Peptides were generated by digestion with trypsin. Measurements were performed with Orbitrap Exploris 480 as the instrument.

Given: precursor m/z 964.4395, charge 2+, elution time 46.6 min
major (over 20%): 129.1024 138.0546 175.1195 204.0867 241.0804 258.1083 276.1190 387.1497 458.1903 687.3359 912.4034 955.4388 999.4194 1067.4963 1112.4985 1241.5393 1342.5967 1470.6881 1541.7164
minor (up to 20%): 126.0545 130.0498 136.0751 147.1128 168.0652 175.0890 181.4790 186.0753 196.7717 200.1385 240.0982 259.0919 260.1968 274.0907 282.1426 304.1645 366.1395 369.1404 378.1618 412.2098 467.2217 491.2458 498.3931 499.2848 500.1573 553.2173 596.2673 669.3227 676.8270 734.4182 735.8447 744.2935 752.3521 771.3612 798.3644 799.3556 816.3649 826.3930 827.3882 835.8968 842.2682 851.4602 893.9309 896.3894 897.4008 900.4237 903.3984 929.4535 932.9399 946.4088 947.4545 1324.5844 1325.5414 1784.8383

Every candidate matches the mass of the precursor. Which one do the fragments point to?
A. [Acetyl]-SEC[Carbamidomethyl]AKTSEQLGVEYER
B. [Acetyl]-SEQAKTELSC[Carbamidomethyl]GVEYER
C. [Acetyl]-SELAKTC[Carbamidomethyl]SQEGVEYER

Choose B, [Acetyl]-SEQAKTELSC[Carbamidomethyl]GVEYER. Totals of matched b and y ions: 7 for A, 21 for B and 7 for C.

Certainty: near certain, 99%
Marked peaks: 130.0498: b1, 136.0751: imm(Y), 175.1195: y1, 200.1385: internal-AK, 240.0982: internal-EQ-H2O, 241.0804: b2-H2O, 258.1083: internal-EQ, 259.0919: b2, 304.1645: y2, 369.1404: b3-H2O, 387.1497: b3, 458.1903: b4, 467.2217: y3, 596.2673: y4, 669.3227: b6-H2O, 687.3359: b6, 735.8447: y12^2+, 752.3521: y6, 771.3612: y13^2+, 798.3644: b7-H2O, 799.3556: b7-NH3, 816.3649: b7, 826.3930: y14-H2O^2+, 912.4034: y7, 929.4535: b8, 955.4388: parent-H2O^2+, 999.4194: y8, 1112.4985: y9, 1241.5393: y10, 1324.5844: y11-H2O, 1325.5414: y11-NH3, 1342.5967: y11, 1470.6881: y12, 1541.7164: y13